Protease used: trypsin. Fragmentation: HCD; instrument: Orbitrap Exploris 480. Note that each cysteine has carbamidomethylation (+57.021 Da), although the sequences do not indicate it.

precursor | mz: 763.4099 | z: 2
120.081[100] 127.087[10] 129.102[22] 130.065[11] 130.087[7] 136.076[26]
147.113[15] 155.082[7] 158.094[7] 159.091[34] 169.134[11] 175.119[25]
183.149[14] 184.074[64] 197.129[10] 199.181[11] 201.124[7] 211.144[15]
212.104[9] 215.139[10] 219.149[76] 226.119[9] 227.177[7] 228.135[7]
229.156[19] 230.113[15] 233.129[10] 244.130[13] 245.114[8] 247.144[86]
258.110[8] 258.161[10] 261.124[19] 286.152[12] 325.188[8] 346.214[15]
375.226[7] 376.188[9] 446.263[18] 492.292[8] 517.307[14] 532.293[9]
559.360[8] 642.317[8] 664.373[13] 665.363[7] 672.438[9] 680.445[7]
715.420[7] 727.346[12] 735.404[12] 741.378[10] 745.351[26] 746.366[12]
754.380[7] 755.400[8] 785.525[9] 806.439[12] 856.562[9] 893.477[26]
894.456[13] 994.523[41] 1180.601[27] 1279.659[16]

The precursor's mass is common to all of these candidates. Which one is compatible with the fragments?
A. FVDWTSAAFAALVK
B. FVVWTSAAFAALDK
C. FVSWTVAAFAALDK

Answer: B
b and y ions matched in the spectrum: 3 for A, 14 for B and 9 for C.

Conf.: 99%
Annotated peaks: 120.081 -> immonium F, 129.102 -> y1-H2O, 130.087 -> y1-NH3, 147.113 -> y1, 159.091 -> immonium W, 212.104 -> int(SAA-H2O), 219.149 -> a2, 230.113 -> int(SAA), 244.130 -> y2-H2O, 245.114 -> y2-NH3, 247.144 -> b2, 346.214 -> b3, 375.226 -> y3, 446.263 -> y4, 517.307 -> y5, 532.293 -> b4, 664.373 -> y6, 735.404 -> y7, 806.439 -> y8, 893.477 -> y9, 994.523 -> y10, 1180.601 -> y11, 1279.659 -> y12